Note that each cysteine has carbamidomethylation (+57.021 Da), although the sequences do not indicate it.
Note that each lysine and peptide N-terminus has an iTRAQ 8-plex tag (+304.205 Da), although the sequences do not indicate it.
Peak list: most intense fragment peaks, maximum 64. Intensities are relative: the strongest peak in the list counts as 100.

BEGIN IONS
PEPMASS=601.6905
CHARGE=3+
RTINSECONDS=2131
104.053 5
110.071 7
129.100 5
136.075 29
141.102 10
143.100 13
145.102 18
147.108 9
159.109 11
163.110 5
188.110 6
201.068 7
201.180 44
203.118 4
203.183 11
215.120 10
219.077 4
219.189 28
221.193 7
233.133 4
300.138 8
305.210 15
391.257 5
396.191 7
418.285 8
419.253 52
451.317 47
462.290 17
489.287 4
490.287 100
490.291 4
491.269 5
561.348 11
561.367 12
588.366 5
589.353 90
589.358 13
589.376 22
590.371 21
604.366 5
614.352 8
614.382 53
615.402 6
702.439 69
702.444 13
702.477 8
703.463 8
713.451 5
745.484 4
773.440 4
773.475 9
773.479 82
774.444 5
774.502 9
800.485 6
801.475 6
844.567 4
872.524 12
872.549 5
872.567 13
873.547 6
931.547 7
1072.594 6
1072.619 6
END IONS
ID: NAVLAVMSVYK - 99%
Modifications: only the fixed ones | Theoretical neutral mass: 1802.0586 Da | Error: -4.9 ppm | Explained intensity: 36% | Order taken from the database: none
Marked peaks:
m/z 451.32: y1
m/z 614.38: y2
m/z 713.45: y3
m/z 800.49: y4
m/z 419.25: b1
m/z 490.29: b2
m/z 589.36: b3
m/z 702.44: b4
m/z 773.48: b5
m/z 872.55: b6
m/z 1072.62: b8-H2O
m/z 391.26: a1
m/z 462.29: a2
m/z 561.37: a3
m/z 745.48: a5
m/z 104.05: imm. M
m/z 136.08: imm. Y
m/z 305.21: whole tag

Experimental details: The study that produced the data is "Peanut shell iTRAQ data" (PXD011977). The origin of the sample is Arachis hypogaea. The sample was digested using trypsin. MS instrument: TripleTOF 5600.